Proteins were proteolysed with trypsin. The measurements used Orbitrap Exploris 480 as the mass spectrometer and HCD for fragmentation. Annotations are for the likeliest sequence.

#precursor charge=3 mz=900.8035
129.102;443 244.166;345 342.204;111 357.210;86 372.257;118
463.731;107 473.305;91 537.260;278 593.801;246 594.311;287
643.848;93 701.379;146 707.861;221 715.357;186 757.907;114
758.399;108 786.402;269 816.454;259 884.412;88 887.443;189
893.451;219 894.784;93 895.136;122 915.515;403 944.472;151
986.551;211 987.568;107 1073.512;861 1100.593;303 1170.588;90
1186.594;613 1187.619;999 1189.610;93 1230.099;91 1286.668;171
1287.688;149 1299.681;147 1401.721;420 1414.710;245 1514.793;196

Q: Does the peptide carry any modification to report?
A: No, there is none to report.

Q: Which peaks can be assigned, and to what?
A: 129.102 is y1-18, 244.166 is y2, 342.204 is y6-18(2+), 357.210 is b3, 372.257 is y3, 463.731 is b10-18(2+), 473.305 is y4, 537.260 is b11(2+), 593.801 is b12(2+), 594.311 is y11(2+), 643.848 is y12(2+), 707.861 is b14(2+), 715.357 is b7, 757.907 is y14(2+), 758.399 is a8, 786.402 is b8, 816.454 is y7, 887.443 is b9, 893.451 is b18(2+), 894.784 is parent-18(3+), 895.136 is parent-17(3+), 915.515 is y8, 944.472 is b10, 986.551 is y9, 1073.512 is b11, 1100.593 is y10, 1170.588 is y11-17, 1186.594 is b12, 1187.619 is y11, 1230.099 is y24(2+), 1286.668 is y25(2+), 1299.681 is b13, 1401.721 is y13, 1414.710 is b14, 1514.793 is y14

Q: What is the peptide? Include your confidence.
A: KIDETGAATGEIIDVSNAVDDLTKPK
Probability: 99%
Alternative assignments: -